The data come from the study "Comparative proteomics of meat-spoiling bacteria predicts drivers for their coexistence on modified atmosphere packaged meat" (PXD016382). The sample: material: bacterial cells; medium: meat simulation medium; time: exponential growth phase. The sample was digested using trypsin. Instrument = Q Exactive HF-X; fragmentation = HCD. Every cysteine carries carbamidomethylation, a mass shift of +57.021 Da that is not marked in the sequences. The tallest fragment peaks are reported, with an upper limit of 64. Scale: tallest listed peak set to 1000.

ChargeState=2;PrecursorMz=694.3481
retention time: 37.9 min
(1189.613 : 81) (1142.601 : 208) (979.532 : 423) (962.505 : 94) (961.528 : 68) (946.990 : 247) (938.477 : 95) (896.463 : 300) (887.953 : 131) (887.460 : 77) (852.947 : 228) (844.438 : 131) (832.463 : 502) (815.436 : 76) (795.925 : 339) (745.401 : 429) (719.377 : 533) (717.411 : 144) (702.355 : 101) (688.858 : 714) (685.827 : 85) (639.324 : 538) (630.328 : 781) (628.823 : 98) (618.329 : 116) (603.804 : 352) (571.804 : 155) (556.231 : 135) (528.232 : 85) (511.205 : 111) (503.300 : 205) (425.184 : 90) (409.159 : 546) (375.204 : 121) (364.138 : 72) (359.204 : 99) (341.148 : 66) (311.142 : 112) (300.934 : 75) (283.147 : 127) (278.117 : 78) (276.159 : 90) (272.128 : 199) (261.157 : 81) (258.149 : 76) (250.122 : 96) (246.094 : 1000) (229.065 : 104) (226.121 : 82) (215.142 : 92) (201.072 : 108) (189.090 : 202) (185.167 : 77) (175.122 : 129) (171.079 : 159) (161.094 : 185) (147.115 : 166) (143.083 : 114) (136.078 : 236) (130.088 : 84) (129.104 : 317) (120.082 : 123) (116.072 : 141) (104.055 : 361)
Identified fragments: immonium M = 104.06, immonium F = 120.08, y1-H2O = 129.10, y1-NH3 = 130.09, immonium Y = 136.08, y1 = 147.12, IT internal = 215.14, b2-NH3 = 229.07, b2 = 246.09, NY-CO internal = 250.12, y2 = 261.16, NY internal = 278.12, YF-CO internal = 283.15, YF internal = 311.14, y3 = 375.20, b3 = 409.16, y4 = 503.30, a4 = 528.23, b4 = 556.23, y9 2+ = 571.80, y5 = 618.33, y10 2+ = 628.82, prec-NH3 2+ = 685.83, y6-NH3 = 702.36, y6 = 719.38, y7-NH3 = 815.44, y7 = 832.46, y8-H2O = 961.53, y8-NH3 = 962.51, y8 = 979.53, y9 = 1142.60
Ranking:
  MNYFITDKNNK | 0.99
Modified residues: none | Elemental formula: C61H94N16O19S | Mass error: +15.5 ppm | Bonds covered: 10 of 10 | Organism: Carnobacterium maltaromaticum | Stretches of unproven order: none